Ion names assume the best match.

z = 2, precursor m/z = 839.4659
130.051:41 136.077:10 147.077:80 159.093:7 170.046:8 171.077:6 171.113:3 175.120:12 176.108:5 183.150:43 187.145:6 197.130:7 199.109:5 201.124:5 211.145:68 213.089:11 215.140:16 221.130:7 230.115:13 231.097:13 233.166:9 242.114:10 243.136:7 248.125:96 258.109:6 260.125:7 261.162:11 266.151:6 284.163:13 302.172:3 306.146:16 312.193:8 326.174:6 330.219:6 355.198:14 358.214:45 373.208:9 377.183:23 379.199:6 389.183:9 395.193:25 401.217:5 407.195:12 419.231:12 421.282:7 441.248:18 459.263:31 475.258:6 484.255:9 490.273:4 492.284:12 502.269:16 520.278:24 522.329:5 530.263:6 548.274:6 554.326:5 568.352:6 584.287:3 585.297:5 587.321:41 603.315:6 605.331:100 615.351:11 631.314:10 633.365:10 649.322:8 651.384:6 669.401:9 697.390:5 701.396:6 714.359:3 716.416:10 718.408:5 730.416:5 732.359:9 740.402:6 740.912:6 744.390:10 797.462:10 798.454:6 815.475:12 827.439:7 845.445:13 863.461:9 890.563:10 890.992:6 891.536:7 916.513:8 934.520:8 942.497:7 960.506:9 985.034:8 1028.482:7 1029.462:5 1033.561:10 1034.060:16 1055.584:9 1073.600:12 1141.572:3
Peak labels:
147.077	y1
248.125	y2
395.193	y3
605.331	y5
718.408	y6
815.475	y7
916.513	y8
215.140	b2
302.172	b3
373.208	b4
520.278	b5
633.365	b6
863.461	b8
960.506	b9
1073.600	b10
130.051	y1-NH3
230.115	y2-H2O
231.097	y2-NH3
377.183	y3-H2O
490.273	y4-H2O
587.321	y5-H2O
701.396	y6-NH3
797.462	y7-H2O
798.454	y7-NH3
197.130	b2-H2O
284.163	b3-H2O
355.198	b4-H2O
502.269	b5-H2O
615.351	b6-H2O
744.390	b7-H2O
845.445	b8-H2O
942.497	b9-H2O
1055.584	b10-H2O
187.145	a2
492.284	a5
171.113	internal TP-CO
183.150	internal PI-CO
199.109	internal TP
211.145	internal PI
233.166	internal FI-CO
242.114	internal TSA-H2O
243.136	internal IE
260.125	internal TSA
261.162	internal FI
306.146	internal SAF
312.193	internal TPI
358.214	internal PLF
407.195	internal TSAF
419.231	internal SAFI
421.282	internal PIPL
459.263	internal PLFT
568.352	internal PIPLF
669.401	internal PIPLFT
First choice: LTSAFIETPIPLFTQ
Probability correct: 99%
Calculated monoisotopic mass: 1676.9025 Da; Cleavages seen: 12 of 14; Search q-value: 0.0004; Protein: Filensin (BFSP1, Q12934); Protein positions: 320-334; Species: Homo sapiens; Observed mass: 1676.917 Da; Peptide ends: one end was not made by the enzyme; Residues the ladder does not order: L1-T2, P11-L12

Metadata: Material from Homo sapiens was analysed. The sample: material: lens fiber cells; extract: urea-insoluble fraction. Digestion protease: trypsin. The instrument in this experiment was Q Exactive; ions were fragmented by HCD.